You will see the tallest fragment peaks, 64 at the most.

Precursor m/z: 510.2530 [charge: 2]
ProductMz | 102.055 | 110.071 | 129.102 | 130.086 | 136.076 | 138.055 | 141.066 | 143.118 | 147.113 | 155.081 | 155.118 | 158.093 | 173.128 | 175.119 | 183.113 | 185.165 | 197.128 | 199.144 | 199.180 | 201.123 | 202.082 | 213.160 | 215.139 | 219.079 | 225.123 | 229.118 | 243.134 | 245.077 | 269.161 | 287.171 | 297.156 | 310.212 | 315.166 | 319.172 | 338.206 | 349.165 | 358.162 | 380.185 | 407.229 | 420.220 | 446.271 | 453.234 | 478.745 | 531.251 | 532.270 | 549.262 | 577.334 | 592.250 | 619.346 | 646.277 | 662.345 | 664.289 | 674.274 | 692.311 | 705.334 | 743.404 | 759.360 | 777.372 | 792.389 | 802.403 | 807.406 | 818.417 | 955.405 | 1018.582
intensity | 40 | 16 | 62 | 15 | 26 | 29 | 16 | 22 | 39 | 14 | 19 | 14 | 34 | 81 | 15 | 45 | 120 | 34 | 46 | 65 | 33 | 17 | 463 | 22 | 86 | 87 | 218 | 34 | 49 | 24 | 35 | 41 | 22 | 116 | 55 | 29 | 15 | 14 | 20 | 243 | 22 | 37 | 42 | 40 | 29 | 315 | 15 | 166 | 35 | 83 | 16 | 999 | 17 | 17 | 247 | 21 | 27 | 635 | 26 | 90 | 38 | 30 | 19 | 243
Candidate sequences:
- ELIDETGSR - firm
Mods: none; Elemental formula: C41H70N12O18; Calculated monoisotopic mass: 1018.4931 Da; Error: -1.6 ppm; Share of listed intensity explained: 66%; Bond coverage: 6 of 8; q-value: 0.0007; Neutral mass: 1018.491 Da; Order not fixed by the main ion series: E1-L2, G7-S8
Annotated peaks: 175.12 y1+; 319.17 y3+; 420.22 y4+; 549.26 y5+; 664.29 y6+; 777.37 y7+; 243.13 b2+; 158.09 y1-NH3+; 531.25 y5-H2O+; 646.28 y6-H2O+; 759.36 y7-H2O+; 380.19 y7-H2O++; 225.12 b2-H2O+; 338.21 b3-H2O+; 453.23 b4-H2O+; 102.06 a1+; 215.14 a2+; 201.12 internal ID-CO; 229.12 internal ID; 245.08 internal DE; 358.16 internal IDE

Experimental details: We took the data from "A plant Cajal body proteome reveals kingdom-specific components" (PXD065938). Organism of origin: Nicotiana benthamiana. Experimental condition: material: leaf nuclear fractions and isolated Cajal bodies; extract: fluorescence-activated sorted nuclei and particles, crosslink reversed; method: label-free, Orbitrap Exploris 480, top20 HCD; pooled peak list. The protease here was trypsin. Processing: isotope clusters collapsed and converted to charge 1; other peaks left as measured.